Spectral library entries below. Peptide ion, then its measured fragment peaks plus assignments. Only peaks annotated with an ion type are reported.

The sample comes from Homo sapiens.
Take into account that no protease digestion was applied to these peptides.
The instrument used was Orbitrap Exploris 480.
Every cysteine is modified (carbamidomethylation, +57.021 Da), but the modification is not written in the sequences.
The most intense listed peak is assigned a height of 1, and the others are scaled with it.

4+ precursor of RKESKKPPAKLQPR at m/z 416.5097
102.055,0.057 "immonium E"
141.102,0.038 "int. PA-CO"
169.098,0.055 "int. PA"
175.119,0.037 "y1"
226.154,0.034 "int. KP"
242.150,0.041 "int. LQ"
257.163,0.049 "y4²⁺"
272.172,0.126 "y2"
302.856,0.214 "y8³⁺"
315.191,0.069 "b5²⁺"
341.541,0.044 "b9³⁺"
345.554,0.044 "y9³⁺"
370.234,0.085 "b6-H2O²⁺"
370.726,0.054 "b6-NH3²⁺"
379.238,0.307 "b6²⁺"
384.240,0.104 "b10³⁺"
394.245,0.046 "int. KPPA"
400.231,0.114 "y3"
405.254,0.305 "y7²⁺"
412.003,0.133 "precursor-H2O⁴⁺"
414.242,0.101 "b3"
421.936,0.073 "b11³⁺"
422.269,0.106 "b11³⁺ 13C"
427.764,0.063 "b7²⁺"
445.264,0.037 "y8-NH3²⁺"
453.781,1.000 "y8²⁺"
501.283,0.042 "b4"
511.812,0.087 "b9²⁺"
513.315,0.210 "y4"
517.829,0.137 "y9²⁺"
575.860,0.112 "b10²⁺"
629.374,0.258 "b5"
641.408,0.046 "y5"
712.447,0.055 "y6"
757.472,0.118 "b6"
809.505,0.074 "y7"
Estimated confidence: 99%

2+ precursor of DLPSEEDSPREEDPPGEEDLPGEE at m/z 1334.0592
155.082,0.017 "int. PG"
201.124,0.018 "a2"
259.092,0.039 "y2-H2O"
277.103,0.016 "y2"
284.125,0.105 "int. PGE"
296.124,0.018 "int. PSE-H2O"
314.135,0.015 "int. PSE"
334.125,0.022 "y3"
413.165,0.049 "y4-H2O"
431.178,1.000 "y4"
443.178,0.018 "int. PSEE"
544.262,0.086 "y5"
558.205,0.042 "int. PSEED"
625.249,0.037 "int. PPGEED"
1004.919,0.020 "b18²⁺"
1053.438,0.016 "y10-H2O"
1071.455,0.032 "y10"
1118.982,0.040 "b20²⁺"
1150.499,0.018 "y11-H2O"
1168.502,0.331 "y11"
1211.002,0.014 "y22-H2O²⁺"
1220.007,0.105 "y22²⁺"
1220.509,0.175 "y22²⁺ 13C"
1255.547,0.014 "b11"
1260.528,0.020 "b23²⁺"
1261.036,0.040 "b23²⁺ 13C"
1283.540,0.021 "y12"
1384.591,0.047 "b12"
1481.619,0.018 "b13-H2O"
1482.620,0.021 "b13-H2O 13C"
1499.616,0.306 "b13"
1596.671,0.020 "b14"
2236.943,0.031 "b20"
Estimated confidence: 99%